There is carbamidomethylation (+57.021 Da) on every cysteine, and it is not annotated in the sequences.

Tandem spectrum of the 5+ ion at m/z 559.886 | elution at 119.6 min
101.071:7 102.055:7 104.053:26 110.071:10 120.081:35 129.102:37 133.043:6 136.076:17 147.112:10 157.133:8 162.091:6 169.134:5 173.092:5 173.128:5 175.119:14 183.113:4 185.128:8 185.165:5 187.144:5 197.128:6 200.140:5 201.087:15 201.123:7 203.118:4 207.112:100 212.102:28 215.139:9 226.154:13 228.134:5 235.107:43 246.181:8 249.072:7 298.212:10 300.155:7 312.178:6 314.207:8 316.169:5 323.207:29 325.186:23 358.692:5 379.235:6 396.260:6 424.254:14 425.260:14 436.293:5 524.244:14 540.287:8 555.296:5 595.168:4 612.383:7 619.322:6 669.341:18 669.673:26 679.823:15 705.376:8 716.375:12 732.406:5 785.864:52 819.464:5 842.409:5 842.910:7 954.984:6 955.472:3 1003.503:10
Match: SFMPNLVPPKIPDGERVDFDDIHR picked at isotope +1 (probable, 90%)
Matched intensity: 66%
Backbone bonds with an ion: 10 of 23
Source protein: Troponin T, cardiac muscle (TNNT2, P45379)
Position in protein: 79-102
Species: Homo sapiens
Neutral mass: 2794.394 Da (M+1 peak)
Peak identities: {"102.055": "immonium E", "104.053": "immonium M", "110.071": "immonium H", "120.081": "immonium F", "169.134": "int. VP-CO", "175.119": "y(1)", "197.128": "int. VP", "200.140": "int. NL-CO", "207.112": "a(2)", "212.102": "int. PN", "226.154": "int. PK", "228.134": "int. NL", "235.107": "b(2)", "312.178": "y(2)", "323.207": "int. PPK", "325.186": "int. PNL", "424.254": "int. PNLV", "425.260": "y(3)", "436.293": "int. PPKI", "524.244": "y(13)^3+", "540.287": "y(4)", "669.341": "y(17)^3+", "669.673": "y(17)^3+ iso1", "679.823": "y(11)^2+", "785.864": "y(13)^2+", "842.409": "y(14)^2+", "842.910": "y(14)^2+ iso1", "954.984": "y(16)^2+", "1003.503": "y(17)^2+"}

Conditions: The sample under study is from Homo sapiens. Cleavage enzyme: trypsin. Fragmentation | HCD.